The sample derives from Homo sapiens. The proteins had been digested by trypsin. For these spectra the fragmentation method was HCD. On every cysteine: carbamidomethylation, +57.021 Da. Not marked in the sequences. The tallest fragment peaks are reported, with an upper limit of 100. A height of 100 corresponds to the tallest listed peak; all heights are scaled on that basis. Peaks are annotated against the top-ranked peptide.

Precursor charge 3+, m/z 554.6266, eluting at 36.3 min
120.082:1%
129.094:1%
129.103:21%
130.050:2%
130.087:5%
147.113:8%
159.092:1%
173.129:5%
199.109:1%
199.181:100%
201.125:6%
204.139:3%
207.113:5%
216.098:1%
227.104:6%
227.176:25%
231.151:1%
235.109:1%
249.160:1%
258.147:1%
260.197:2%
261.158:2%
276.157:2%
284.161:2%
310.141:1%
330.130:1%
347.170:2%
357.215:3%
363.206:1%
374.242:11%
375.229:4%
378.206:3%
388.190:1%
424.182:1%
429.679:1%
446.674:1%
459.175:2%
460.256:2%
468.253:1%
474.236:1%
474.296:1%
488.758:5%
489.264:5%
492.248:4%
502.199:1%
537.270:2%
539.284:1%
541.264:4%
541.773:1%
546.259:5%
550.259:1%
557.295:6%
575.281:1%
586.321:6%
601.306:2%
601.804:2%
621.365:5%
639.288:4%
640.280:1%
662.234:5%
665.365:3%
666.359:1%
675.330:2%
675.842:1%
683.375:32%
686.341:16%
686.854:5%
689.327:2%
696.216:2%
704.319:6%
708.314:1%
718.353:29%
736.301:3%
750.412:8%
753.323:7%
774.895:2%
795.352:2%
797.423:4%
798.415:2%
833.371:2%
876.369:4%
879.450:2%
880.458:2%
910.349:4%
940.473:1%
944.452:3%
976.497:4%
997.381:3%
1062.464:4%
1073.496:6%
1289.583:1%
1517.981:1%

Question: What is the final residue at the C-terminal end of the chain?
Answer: That is lysine (K).

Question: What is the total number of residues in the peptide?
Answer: 14 residues long.

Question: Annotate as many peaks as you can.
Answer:
* 147.113 = y1 +K
* 260.197 = y2 +I
* 374.242 = y3 +N
* 489.264 = y4 +D
* 586.321 = y5 +P
* 683.375 = y6 +P
* 797.423 = y7 +N
* 944.452 = y8 +M(ox)
* 1073.496 = y9 +E
* 601.306 = y10 2+ +K
* 718.353 = y12 2+ +SF
* 774.895 = y13 2+ +I
* 227.176 = b2 +II
* 129.103 = y1-H2O
* 130.087 = y1-NH3
* 357.215 = y3-NH3
* 665.365 = y6-H2O
* 880.458 = y8-CH4SO
* 199.181 = a2
* 173.129 = int IS-CO
* 201.125 = int IS
* 207.113 = int SF-CO
* 235.109 = int SF
* 258.147 = int KE
* 310.141 = int PPD
* 363.206 = int SFK
* 424.182 = int NPPD
* 492.248 = int SFKE
* 537.270 = int PPDNI
* 120.082 = immonium F
* 601.804 = y10 2+ 13C

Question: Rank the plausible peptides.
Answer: IISFKEM(ox)NPPDNIK
Est. probability: 0.99
Not ruled out: n/a